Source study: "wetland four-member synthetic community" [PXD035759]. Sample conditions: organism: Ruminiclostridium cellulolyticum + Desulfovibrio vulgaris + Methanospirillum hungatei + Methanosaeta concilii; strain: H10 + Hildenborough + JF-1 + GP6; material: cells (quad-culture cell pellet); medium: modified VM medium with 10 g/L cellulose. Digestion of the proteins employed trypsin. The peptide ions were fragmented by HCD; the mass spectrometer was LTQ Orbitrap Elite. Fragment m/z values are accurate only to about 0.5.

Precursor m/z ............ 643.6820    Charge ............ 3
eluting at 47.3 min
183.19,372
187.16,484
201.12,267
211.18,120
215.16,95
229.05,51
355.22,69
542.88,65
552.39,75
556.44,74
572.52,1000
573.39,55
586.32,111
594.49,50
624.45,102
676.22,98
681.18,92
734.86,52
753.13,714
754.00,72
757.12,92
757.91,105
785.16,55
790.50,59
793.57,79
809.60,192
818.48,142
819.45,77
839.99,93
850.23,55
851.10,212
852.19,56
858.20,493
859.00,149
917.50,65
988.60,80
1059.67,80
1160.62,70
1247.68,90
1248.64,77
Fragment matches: 552.39 -> y4; 818.48 -> y6; 917.50 -> y7; 988.60 -> y8; 1059.67 -> y9; 1160.62 -> y10; 1247.68 -> y11; 624.45 -> y11^2+; 681.18 -> y12^2+; 753.13 -> y14^2+; 809.60 -> y15^2+; 858.20 -> y16^2+; 572.52 -> y16^3+; 215.16 -> b2; 556.44 -> b12^2+; 187.16 -> a2; 819.45 -> y6 iso1
Candidates, best first:
1. TIPIGSISTAAVHEYLEK: high
Modifications: none; Chemical formula: C87H141N21O28; Calculated mass: 1928.0255 Da; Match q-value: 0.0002; Organism: Ruminiclostridium cellulolyticum; Precursor neutral mass: 1928.024 Da; Residues whose order the peaks leave open: T1-I2, G5-S6, H13-E14, Y15-K18